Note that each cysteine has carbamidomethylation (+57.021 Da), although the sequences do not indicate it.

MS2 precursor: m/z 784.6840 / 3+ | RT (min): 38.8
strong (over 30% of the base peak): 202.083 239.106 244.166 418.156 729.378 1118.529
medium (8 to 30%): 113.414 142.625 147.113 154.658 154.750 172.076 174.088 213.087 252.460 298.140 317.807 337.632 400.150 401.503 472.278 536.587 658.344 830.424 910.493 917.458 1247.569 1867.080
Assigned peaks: 147.113 [y1], 174.088 [a2], 202.083 [b2], 244.166 [y2], 298.140 [internal-EAP], 400.150 [b4-H2O], 418.156 [b4], 658.344 [y6], 729.378 [y7], 830.424 [y8], 917.458 [y9], 1118.529 [y12], 1247.569 [y13]
Best match: NSSEVSAEAETEGGSSTAVDEAPK - 90%
Share of listed intensity explained: 60%
Cleavages seen: 10 of 23

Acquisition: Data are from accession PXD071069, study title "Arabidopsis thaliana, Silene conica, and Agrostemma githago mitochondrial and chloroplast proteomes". Sample details: organism: Arabidopsis thaliana; strain: Col-0; material: purified chloroplasts from rosette leaves; time: about 9 weeks after sowing; medium: potting mix, short day (10 h light); extract: PreOmics iST lysis, S-trap tryptic digest. The proteins underwent trypsin digestion. MS/MS on Q Exactive HF, fragmentation by HCD.